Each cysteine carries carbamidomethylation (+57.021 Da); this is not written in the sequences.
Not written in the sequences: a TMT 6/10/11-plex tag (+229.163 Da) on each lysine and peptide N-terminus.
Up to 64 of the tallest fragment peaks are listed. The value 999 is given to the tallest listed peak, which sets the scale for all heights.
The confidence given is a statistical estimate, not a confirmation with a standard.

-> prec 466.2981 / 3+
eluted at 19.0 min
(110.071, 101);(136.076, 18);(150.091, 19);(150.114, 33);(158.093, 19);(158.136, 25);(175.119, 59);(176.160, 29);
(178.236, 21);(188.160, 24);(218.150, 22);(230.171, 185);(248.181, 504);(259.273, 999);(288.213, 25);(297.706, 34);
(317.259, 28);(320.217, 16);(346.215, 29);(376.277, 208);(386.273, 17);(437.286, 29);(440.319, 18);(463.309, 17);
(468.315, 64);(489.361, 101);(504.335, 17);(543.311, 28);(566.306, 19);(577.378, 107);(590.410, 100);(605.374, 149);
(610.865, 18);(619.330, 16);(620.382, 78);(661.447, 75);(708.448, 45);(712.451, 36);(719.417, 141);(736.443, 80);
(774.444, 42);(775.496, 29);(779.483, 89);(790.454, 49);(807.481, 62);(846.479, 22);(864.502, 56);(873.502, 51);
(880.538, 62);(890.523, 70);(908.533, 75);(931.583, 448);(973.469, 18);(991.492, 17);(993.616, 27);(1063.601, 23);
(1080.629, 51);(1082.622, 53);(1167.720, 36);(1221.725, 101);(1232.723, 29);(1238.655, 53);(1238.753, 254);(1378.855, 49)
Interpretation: RVHNATIK
Confidence: 99%
Next best: none
PTMs: only the fixed ones; Chemical formula: C56[13C]8H111N17[15N]2O15; Precursor mass error: +0.6 ppm; Intensity explained: 32%; Bonds covered: 6 of 7; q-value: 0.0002; Protein: Small ribosomal subunit protein bS20 (rpsT, P21477); Position in protein: 18-25; Organism: Bacillus subtilis; Neutral mass: 1395.872 Da; Order not fixed by the main ion series: V2-H3
Assignments:
(110.071, 101) [imm(H)];(136.076, 18) [unknown];(150.091, 19) [unknown];(150.114, 33) [unknown];(158.093, 19) [unknown];(158.136, 25) [unknown];(175.119, 59) [unknown];(176.160, 29) [unknown];
(178.236, 21) [unknown];(188.160, 24) [unknown];(218.150, 22) [unknown];(230.171, 185) [intact tag];(248.181, 504) [unknown];(259.273, 999) [unknown];(288.213, 25) [unknown];(297.706, 34) [unknown];
(317.259, 28) [unknown];(320.217, 16) [unknown];(346.215, 29) [unknown];(376.277, 208) [y1];(386.273, 17) [b1];(437.286, 29) [unknown];(440.319, 18) [unknown];(463.309, 17) [unknown];
(468.315, 64) [b2-NH3];(489.361, 101) [y2];(504.335, 17) [unknown];(543.311, 28) [unknown];(566.306, 19) [unknown];(577.378, 107) [unknown];(590.410, 100) [y3];(605.374, 149) [b3-NH3];
(610.865, 18) [unknown];(619.330, 16) [unknown];(620.382, 78) [unknown];(661.447, 75) [y4];(708.448, 45) [a4];(712.451, 36) [unknown];(719.417, 141) [b4-NH3];(736.443, 80) [b4];
(774.444, 42) [unknown];(775.496, 29) [y5];(779.483, 89) [a5];(790.454, 49) [b5-NH3];(807.481, 62) [b5];(846.479, 22) [unknown];(864.502, 56) [unknown];(873.502, 51) [unknown];
(880.538, 62) [a6];(890.523, 70) [b6-H2O];(908.533, 75) [b6];(931.583, 448) [unknown];(973.469, 18) [unknown];(991.492, 17) [unknown];(993.616, 27) [y7-H2O];(1063.601, 23) [unknown];
(1080.629, 51) [unknown];(1082.622, 53) [unknown];(1167.720, 36) [unknown];(1221.725, 101) [unknown];(1232.723, 29) [unknown];(1238.655, 53) [unknown];(1238.753, 254) [unknown];(1378.855, 49) [unknown]

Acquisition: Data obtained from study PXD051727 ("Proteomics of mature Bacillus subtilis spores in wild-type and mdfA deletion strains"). The sample analysed here came from Bacillus subtilis PY79. Sample details: strain: PY79; material: mature spores; extract: high pH reversed-phase peptide fraction; fraction: 7. Cleaved with trypsin. Source instrument: Orbitrap Fusion.